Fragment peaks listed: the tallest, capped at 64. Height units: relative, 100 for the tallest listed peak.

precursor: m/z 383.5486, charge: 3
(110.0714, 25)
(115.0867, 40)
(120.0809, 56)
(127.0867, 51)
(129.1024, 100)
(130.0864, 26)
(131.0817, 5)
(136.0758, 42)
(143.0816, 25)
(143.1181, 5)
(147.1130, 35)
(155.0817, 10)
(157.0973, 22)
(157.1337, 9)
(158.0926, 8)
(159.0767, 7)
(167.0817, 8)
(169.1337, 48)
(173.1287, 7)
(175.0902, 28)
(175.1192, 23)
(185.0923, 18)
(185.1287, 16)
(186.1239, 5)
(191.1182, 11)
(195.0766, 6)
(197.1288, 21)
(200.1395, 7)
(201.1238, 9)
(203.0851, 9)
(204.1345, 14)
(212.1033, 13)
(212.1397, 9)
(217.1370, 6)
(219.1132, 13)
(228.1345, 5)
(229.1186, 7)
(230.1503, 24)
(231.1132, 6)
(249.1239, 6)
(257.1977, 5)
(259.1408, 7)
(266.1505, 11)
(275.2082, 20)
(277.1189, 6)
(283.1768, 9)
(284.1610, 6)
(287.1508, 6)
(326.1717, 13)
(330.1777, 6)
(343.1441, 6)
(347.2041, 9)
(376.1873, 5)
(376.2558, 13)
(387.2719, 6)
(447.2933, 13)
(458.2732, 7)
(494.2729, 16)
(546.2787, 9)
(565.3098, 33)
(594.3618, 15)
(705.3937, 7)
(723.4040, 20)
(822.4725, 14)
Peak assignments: y(1)-H2O 129.1024; imm. F 120.0809; a(2) 115.0867; y(1) 147.1130; y(1)-NH3 130.0864; b(2) 143.0816; y(6) 723.4040; y(2) 275.2082; y(5) 594.3618; y(7) 822.4725; y(3) 376.2558; internal PVE 326.1717; y(4) 447.2933; b(3)-H2O 212.1033; internal SPV-H2O 266.1505; y(6)-H2O 705.3937; internal SPV 284.1610; y(2)-H2O 257.1977; internal VEF 376.1873
Top hit: AASPVEFATKK
Certainty: 99%
Calculated mass: 1147.6237 Da | Precursor mass error: +0.2 ppm | Explained intensity: 42% | Bonds covered: 8 of 10 | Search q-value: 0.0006 | Protein match: Pyruvate synthase (nifJ, D5RDA3) | Protein's organism: Fusobacterium nucleatum | Order not fixed by the main ion series: S3-P4

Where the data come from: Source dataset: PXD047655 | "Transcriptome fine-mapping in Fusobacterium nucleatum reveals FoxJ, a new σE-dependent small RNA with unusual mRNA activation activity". Sample source (organism): Fusobacterium nucleatum subsp. nucleatum ATCC 23726. Experimental condition: strain: ATCC 23726; material: cells; genome: NZ_CP028109.1. Proteins were digested with trypsin. Note that the data were acquired on Orbitrap Fusion with HCD fragmentation.